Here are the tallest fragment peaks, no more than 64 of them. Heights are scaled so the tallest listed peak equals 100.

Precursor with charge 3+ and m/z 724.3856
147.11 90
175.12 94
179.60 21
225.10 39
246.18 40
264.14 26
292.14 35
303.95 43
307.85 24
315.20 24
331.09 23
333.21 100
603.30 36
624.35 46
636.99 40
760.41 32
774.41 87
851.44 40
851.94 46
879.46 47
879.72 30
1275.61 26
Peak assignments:
  333.21 y3
  147.11 y1
  774.41 b14(2+)
  879.46 y9
  851.94 b16(2+)+i
  624.35 y6
  246.18 y2
  851.44 b16(2+)
  225.10 int(HS)
  292.14 int(PGH)
  315.20 y3-H2O
Proposed sequence: RGQQQRPLEAQPSAPGHSVK
Certainty: fairly high
Formula: C91H151N33O29
Calculated monoisotopic mass: 2170.1355 Da
Precursor mass error: -0.3 ppm
Bond coverage: 6 of 19
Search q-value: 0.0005
From protein: Myocardin-related transcription factor B (MRTFB, Q9ULH7)
Protein positions: 596-615
Neutral mass: 2170.135 Da

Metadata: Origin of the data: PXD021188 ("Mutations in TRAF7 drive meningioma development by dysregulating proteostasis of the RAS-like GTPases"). Sample from Homo sapiens. Tryptic digests of meningeal cells; about 3 µg peptides on an Ultimate 3000 RSLCnano with in-house C18 column and 140 min gradient, coupled to a Q Exactive HF; data-dependent top-16 acquisition, positive mode, HCD. enzyme=trypsin. Mass spectrometer: Q Exactive HF.